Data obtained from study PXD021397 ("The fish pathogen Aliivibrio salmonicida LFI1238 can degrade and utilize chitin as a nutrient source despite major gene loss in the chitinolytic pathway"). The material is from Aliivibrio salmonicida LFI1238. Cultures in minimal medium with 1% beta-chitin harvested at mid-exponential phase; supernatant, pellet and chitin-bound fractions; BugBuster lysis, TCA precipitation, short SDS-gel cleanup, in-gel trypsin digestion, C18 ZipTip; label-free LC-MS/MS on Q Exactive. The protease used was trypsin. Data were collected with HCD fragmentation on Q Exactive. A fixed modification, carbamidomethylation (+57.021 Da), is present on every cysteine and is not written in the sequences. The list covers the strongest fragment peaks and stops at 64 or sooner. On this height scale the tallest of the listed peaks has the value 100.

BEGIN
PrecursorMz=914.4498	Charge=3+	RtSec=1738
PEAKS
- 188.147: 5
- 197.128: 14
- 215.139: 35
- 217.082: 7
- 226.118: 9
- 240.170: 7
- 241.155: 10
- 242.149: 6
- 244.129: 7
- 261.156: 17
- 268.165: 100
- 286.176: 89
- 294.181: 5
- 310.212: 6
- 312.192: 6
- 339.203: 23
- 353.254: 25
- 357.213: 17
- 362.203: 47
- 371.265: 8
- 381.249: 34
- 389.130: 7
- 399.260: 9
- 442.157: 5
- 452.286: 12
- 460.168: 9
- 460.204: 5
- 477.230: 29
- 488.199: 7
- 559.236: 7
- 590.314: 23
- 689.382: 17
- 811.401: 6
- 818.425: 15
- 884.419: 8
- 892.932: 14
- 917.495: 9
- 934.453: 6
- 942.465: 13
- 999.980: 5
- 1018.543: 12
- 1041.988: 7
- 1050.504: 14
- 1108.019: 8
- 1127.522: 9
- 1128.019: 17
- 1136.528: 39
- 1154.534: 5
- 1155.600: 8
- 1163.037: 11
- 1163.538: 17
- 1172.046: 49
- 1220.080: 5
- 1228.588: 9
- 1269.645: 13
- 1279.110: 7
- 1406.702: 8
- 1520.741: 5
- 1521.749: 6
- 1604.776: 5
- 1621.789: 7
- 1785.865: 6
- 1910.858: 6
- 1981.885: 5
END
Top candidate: ALTIAGDTDVYTNHNHTVEVLDTNK (0.99)
Modified residues: none
Chemical formula: C117H185N33O43
Explained intensity: 83%
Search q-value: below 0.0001
Source protein: ATP-dependent protease subunit HslV (hslV, B6EMM0)
Residues: 152-176
Species: Aliivibrio salmonicida
Measured neutral mass: 2740.328 Da
Annotation:
268.165: b3-H2O
286.176: b3
1172.046: y21++
362.203: y3
1136.528: y20++
215.139: internal-LT
381.249: b4-H2O
477.230: y4
590.314: y5
689.382: y6
1128.019: y20-NH3++
261.156: y2
1163.538: y21-NH3++
818.425: y7
892.932: y15++
1050.504: y18++
197.128: internal-LT-H2O
942.465: y16++
1269.645: y11
452.286: b5-H2O
1018.543: y9
1163.037: y21-H2O++
1127.522: y20-H2O++
917.495: y8
1228.588: y22++
399.260: b4
371.265: a4
884.419: y15-NH3++
1406.702: y12
1155.600: y10
1108.019: y19++
1621.789: y14
1041.988: y18-NH3++
389.130: internal-GDTD
1279.110: y23++
217.082: internal-DT
244.129: y2-NH3
242.149: internal-IAG
811.401: y14++
1521.749: y13 isotope
999.980: y17++
1220.080: y22-NH3++
460.204: y4-NH3
1520.741: y13
1604.776: y14-NH3